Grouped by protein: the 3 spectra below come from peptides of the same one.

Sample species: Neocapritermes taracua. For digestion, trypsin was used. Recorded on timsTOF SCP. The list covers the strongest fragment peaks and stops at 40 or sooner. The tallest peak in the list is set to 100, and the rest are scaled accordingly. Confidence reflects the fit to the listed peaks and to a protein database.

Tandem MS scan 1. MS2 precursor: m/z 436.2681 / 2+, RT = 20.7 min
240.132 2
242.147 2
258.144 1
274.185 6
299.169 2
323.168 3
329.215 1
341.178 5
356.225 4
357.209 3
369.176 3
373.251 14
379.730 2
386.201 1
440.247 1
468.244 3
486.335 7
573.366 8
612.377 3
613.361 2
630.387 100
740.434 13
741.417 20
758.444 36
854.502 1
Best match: IQGSIVVR
ID confidence: 99%
Interpreted peaks:
240.132 2 internal GSI-H2O
242.147 2 b2
258.144 1 internal GSI
274.185 6 y2
299.169 2 b3
323.168 3 unknown
329.215 1 unknown
341.178 5 unknown
356.225 4 y3-NH3
357.209 3 internal GSIV
369.176 3 b4-NH3
373.251 14 y3
379.730 2 y7++
386.201 1 b4
440.247 1 unknown
468.244 3 unknown
486.335 7 y4
573.366 8 y5
612.377 3 y6-H2O
613.361 2 y6-NH3
630.387 100 y6
740.434 13 y7-H2O
741.417 20 y7-NH3
758.444 36 y7
854.502 1 unknown

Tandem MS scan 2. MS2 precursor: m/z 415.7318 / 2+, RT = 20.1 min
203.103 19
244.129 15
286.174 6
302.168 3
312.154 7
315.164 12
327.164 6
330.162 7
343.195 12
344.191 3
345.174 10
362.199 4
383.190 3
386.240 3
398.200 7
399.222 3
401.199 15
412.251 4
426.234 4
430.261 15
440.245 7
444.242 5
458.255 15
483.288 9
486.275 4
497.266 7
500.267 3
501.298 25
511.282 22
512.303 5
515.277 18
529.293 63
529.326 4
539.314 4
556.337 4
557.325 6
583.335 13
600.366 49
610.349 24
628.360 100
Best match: KDTIAVPS
ID confidence: 98%
Interpreted peaks:
203.103 19 y2
244.129 15 b2
286.174 6 internal TIA
302.168 3 y3
312.154 7 internal DTI-H2O
315.164 12 unknown
327.164 6 b3-H2O
330.162 7 internal DTI
343.195 12 unknown
344.191 3 unknown
345.174 10 b3
362.199 4 unknown
383.190 3 unknown
386.240 3 unknown
398.200 7 unknown
399.222 3 unknown
401.199 15 internal DTIA
412.251 4 unknown
426.234 4 unknown
430.261 15 a4
440.245 7 b4-H2O
444.242 5 unknown
458.255 15 b4
483.288 9 unknown
486.275 4 unknown
497.266 7 unknown
500.267 3 unknown
501.298 25 a5
511.282 22 b5-H2O
512.303 5 unknown
515.277 18 unknown
529.293 63 b5
529.326 4 unknown
539.314 4 unknown
556.337 4 unknown
557.325 6 unknown
583.335 13 unknown
600.366 49 a6
610.349 24 b6-H2O
628.360 100 b6

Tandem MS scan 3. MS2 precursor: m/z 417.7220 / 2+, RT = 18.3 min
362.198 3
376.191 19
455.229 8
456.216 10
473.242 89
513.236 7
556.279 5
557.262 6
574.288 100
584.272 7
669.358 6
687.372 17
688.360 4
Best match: FLTPSNR
ID confidence: 99%
Interpreted peaks:
362.198 3 unknown
376.191 19 y3
455.229 8 y4-H2O
456.216 10 y4-NH3
473.242 89 y4
513.236 7 unknown
556.279 5 y5-H2O
557.262 6 y5-NH3
574.288 100 y5
584.272 7 unknown
669.358 6 y6-H2O
687.372 17 y6
688.360 4 unknown

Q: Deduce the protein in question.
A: Laccase BP76 (A0A0S3AND7).

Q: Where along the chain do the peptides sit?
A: FLTPSNR (39-45), IQGSIVVR (193-200), KDTIAVPS (587-594).

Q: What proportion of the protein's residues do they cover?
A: Residue count: 23 covered of 657 total (4%).